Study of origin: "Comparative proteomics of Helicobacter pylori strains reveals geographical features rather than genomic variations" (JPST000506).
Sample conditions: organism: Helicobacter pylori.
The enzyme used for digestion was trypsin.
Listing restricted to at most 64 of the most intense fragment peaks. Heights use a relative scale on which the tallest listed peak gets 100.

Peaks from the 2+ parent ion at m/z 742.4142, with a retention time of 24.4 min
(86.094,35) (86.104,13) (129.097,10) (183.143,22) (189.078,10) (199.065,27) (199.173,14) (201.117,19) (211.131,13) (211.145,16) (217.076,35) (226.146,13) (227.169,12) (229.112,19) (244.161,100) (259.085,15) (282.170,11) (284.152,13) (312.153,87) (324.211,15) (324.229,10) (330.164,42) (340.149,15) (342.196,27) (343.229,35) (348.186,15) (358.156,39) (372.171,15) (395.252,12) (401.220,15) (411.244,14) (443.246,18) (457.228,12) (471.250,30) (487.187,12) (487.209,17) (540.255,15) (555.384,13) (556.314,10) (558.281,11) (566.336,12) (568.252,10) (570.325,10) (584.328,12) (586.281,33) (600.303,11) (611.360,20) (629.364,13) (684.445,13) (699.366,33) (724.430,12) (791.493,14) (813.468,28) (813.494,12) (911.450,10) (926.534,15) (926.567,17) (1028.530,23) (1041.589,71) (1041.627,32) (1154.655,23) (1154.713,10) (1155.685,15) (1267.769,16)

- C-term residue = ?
  Lysine, written K.

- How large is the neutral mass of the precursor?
  It is 1482.814 Da, since (m/z − 1.00728) × 2 gives that value.

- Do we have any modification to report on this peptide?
  None.

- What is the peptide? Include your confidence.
  - DTLLDLEEVIVPK	0.99

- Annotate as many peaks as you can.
  y2 +PK (244.161) | y3 +V (343.229) | y5 +VI (555.384) | y7 +EE (813.468) | y8 +L (926.567) | y9 +D (1041.589) | y10 +L (1154.655) | y11 +L (1267.769) | b3 +DTL (330.164) | b4 +L (443.246) | b5 +D (558.281) | b9 (1028.530) | b3-H2O (312.153) | b8-H2O (911.450) | L/I immonium (86.094)